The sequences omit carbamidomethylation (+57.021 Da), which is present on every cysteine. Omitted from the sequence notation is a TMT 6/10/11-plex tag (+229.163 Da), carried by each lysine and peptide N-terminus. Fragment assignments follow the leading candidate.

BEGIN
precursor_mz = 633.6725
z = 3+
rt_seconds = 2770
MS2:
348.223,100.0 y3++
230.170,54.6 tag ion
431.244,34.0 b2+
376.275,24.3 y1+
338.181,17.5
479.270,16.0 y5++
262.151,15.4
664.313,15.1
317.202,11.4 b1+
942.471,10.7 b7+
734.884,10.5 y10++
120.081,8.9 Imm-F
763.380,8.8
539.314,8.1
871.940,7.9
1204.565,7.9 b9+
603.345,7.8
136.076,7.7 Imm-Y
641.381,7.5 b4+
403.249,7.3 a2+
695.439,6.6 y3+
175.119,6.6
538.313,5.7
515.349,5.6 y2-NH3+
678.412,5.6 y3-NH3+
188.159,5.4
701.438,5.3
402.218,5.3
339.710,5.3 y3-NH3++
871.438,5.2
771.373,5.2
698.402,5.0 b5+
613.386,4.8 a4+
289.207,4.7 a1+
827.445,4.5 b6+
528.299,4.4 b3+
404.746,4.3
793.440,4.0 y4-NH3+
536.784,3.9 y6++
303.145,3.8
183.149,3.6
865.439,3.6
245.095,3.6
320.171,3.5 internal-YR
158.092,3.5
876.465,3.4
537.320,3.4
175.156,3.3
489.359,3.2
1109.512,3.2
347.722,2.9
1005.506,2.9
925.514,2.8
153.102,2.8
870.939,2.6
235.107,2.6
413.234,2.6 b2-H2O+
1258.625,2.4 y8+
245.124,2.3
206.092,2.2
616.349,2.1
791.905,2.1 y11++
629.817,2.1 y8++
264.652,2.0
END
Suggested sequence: SNPLGEDFDYRK [99%]
Precursor error: +0.9 ppm
Cleavages seen: 9 of 11
Residues whose order the peaks leave open: F8-D9, Y10-R11
Probable second peptide in the scan: GDFDVIESR [z=2] - y1+ = 175.119, y2+ = 262.151, b2+ = 402.218, y5+ = 603.345, b4+ = 664.313, b5+ = 763.380, y7+ = 865.439, b6+ = 876.465, b7+ = 1005.506

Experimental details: Protein digestion was performed with trypsin.